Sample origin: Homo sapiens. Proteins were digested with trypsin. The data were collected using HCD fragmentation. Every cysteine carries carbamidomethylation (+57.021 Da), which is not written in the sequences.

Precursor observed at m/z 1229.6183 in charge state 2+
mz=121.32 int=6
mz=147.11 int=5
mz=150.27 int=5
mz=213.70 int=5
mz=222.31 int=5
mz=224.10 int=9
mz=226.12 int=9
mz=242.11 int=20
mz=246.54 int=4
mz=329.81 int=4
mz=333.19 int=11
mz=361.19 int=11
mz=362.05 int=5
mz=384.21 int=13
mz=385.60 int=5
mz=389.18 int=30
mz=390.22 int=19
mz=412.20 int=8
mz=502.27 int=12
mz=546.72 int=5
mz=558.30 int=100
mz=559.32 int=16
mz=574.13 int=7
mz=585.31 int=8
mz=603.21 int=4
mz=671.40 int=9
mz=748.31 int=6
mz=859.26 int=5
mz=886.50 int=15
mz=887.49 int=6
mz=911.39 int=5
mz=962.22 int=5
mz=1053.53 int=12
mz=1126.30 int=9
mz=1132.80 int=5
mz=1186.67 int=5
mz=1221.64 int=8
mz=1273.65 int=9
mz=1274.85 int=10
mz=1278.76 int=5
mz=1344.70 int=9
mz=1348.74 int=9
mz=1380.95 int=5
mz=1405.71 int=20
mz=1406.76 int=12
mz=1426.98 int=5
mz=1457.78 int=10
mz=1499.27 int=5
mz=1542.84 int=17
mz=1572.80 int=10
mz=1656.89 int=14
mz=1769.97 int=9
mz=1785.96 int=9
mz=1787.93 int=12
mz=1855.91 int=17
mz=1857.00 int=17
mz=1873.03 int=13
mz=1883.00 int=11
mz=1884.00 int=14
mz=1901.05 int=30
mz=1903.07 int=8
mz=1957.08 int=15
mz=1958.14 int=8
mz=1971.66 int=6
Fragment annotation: [(558.30, "y5"), (389.18, "b3"), (1405.71, "y13"), (242.11, "b2"), (390.22, "y3"), (1855.91, "y17"), (502.27, "b4"), (1053.53, "b9"), (361.19, "a3"), (333.19, "y2"), (226.12, "internal PAG"), (671.40, "y6"), (224.10, "b2-H2O"), (412.20, "internal PAGW"), (585.31, "b5-H2O"), (147.11, "y1")]
Assignment: (ac)-QAFITAQNHGYALDNTLPAGWK [90%]
Elemental formula: C112H164N30O33; Intensity explained: 42%; Source protein: Carbamoyl-phosphate synthase [ammonia], mitochondrial (CPS1, P31327); Position in protein: 329-350; Taxon: Homo sapiens; Residues whose order the peaks leave open: Q1-A2, A6-H9, G10-T16, P18-A19